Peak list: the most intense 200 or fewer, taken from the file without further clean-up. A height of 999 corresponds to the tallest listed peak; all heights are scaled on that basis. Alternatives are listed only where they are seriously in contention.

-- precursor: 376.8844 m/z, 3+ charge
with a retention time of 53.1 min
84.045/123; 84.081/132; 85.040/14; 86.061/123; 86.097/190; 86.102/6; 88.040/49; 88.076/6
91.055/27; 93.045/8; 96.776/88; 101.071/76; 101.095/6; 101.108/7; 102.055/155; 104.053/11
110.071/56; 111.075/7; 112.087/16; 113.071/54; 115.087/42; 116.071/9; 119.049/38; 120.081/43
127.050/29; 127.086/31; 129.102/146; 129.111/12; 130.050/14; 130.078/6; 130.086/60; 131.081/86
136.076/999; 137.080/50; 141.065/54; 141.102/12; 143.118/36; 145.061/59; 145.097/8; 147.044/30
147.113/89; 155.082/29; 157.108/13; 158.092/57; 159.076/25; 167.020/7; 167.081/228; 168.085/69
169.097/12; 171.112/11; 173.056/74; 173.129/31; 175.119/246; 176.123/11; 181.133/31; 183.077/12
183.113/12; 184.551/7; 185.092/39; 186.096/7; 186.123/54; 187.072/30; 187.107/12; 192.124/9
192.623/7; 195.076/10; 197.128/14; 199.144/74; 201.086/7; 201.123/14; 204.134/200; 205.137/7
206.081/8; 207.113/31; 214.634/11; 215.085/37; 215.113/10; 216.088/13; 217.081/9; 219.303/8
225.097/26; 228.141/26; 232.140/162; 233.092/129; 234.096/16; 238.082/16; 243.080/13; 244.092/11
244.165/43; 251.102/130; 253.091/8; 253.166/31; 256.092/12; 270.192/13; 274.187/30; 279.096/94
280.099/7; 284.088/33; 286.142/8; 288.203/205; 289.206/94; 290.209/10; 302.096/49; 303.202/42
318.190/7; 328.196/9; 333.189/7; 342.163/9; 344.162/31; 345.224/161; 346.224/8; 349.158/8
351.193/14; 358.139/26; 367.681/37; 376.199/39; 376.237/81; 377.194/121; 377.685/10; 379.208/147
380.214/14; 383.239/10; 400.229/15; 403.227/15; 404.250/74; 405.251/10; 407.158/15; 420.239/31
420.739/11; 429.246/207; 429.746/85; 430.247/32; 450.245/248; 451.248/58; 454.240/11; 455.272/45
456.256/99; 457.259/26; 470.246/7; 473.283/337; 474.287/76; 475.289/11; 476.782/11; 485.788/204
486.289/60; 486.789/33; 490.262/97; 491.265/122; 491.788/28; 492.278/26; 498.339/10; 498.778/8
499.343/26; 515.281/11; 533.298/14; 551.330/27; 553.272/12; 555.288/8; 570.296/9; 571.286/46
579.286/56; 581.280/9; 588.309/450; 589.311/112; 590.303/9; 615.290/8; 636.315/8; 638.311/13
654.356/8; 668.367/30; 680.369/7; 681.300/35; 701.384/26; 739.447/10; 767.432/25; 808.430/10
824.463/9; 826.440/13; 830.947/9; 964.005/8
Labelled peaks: y1+ 147.113; y2+ 204.134; y3+ 303.202; y4+ 404.250; y5+ 533.298; y7+ 701.384; y7++ 351.193; y8++ 429.246; y9++ 485.788; b1+ 159.076; b3++ 214.634; b7+ 826.440; y1-H2O+ 129.102; y1-NH3+ 130.086; y2-H2O+ 186.123; y2-NH3+ 187.107; y5-H2O+ 515.281; y8-H2O++ 420.239; y9-H2O++ 476.782; b7-H2O+ 808.430; a1+ 131.081; a2+ 244.165; immonium E-H2O 84.045; immonium K-NH3 84.081; immonium L/I 86.097; immonium K 101.108; immonium E 102.055; immonium R-NH3 112.087; y2+ M+1 205.137; y4+ M+1 405.251; y8-H2O++ M+1 420.739; y8++ M+1 429.746; y8++ M+2 430.247; y9++ M+1 486.289; y9++ M+2 486.789
Candidates, best first:
1. (+57.02)-TIRPAETVGK (confidence 85%)
Mods: carbamidomethylation on the N-terminus | Chemical formula: C48H85N15O16 | Precursor error: +1.3 ppm | Cleavages seen: 8 of 9 | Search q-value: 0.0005 | Observed mass: 1127.631 Da | Order not shown by the fragments: P4-A5

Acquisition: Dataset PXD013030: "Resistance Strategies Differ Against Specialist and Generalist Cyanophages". Experimental condition: organism: Synechococcus; treatment: cyanophage infection. Protease used: trypsin. Mass spectrometer Q Exactive, fragmentation HCD.